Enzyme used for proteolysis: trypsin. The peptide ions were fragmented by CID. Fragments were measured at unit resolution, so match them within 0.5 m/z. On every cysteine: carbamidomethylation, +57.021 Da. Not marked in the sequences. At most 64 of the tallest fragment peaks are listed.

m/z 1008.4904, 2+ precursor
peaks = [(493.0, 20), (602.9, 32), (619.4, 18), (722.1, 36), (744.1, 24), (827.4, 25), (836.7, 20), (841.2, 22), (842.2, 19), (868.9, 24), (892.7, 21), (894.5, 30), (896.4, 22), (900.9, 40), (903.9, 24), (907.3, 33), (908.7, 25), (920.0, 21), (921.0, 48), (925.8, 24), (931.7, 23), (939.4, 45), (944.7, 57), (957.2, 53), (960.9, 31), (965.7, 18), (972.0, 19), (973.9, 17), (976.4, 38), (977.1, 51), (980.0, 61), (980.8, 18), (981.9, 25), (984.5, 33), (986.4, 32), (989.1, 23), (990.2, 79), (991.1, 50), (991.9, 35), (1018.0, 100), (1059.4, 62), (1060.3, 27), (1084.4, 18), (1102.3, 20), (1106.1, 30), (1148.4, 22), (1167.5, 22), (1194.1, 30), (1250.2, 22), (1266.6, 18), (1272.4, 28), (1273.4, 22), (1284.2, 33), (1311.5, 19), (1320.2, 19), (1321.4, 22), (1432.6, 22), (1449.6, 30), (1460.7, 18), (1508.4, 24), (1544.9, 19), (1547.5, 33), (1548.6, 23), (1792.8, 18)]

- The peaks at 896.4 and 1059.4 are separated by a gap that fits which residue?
  With a residue mass of 163.1, tyrosine (Y) matches the gap of 163.0.

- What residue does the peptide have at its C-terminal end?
  Lysine (K).

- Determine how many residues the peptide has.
  18 residues long.

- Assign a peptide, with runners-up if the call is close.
  ESHDSTSNVYTVELHIGK
Confidence in the match: 0.99

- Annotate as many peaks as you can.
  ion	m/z
y(8)	896.4
y(9)	1059.4
y(11)	1272.4
y(13)	1460.7
y(14)	1547.5
y(16)++	900.9
b(7)	744.1
b(9)	957.2
b(12)	1320.2
b(13)	1449.6
b(8)-NH3	841.2
b(10)-H2O	1102.3
y(9) 13C	1060.3
y(11) 13C	1273.4
y(14) 13C	1548.6

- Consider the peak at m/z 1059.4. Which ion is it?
  The peak at m/z 1059.4 belongs to y(9), i.e. the last 9 residues (YTVELHIGK), charge 1+.

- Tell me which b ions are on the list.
  b7, b9, b12 and b13.

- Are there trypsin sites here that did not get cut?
  The peptide contains none.